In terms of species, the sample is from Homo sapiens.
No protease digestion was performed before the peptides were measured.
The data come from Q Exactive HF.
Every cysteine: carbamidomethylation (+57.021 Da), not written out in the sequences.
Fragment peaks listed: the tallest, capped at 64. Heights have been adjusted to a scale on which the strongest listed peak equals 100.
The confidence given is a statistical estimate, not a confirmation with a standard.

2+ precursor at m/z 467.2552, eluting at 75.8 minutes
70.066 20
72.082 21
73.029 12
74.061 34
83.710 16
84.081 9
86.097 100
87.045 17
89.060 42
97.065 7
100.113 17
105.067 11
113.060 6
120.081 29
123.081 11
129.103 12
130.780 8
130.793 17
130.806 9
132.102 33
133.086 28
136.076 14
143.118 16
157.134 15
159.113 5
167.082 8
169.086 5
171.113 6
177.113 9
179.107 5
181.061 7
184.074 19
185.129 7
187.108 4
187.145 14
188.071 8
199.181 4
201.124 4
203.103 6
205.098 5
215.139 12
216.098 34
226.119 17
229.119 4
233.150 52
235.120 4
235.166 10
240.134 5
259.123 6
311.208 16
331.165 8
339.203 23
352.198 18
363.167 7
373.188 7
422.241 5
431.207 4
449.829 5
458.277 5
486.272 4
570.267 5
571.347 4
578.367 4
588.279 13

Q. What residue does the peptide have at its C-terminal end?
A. That is leucine or isoleucine (L/I).

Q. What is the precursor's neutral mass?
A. The calculation (m/z − 1.00728) × 2 returns 932.496 Da.

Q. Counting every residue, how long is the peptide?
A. The peptide is 9 residues long.

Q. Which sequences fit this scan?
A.
* SQFPGAITL - 0.99

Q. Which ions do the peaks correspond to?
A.
mz,ion
70.066,imm. P
74.061,imm. T
86.097,imm. L/I
120.081,imm. F
132.102,y1+
215.139,y2-H2O+
216.098,b2+
226.119,int. PGA
233.150,y2+
339.203,int. PGAI
363.167,b3+
373.188,int. QFP
570.267,b6-H2O+
571.347,y6+
588.279,b6+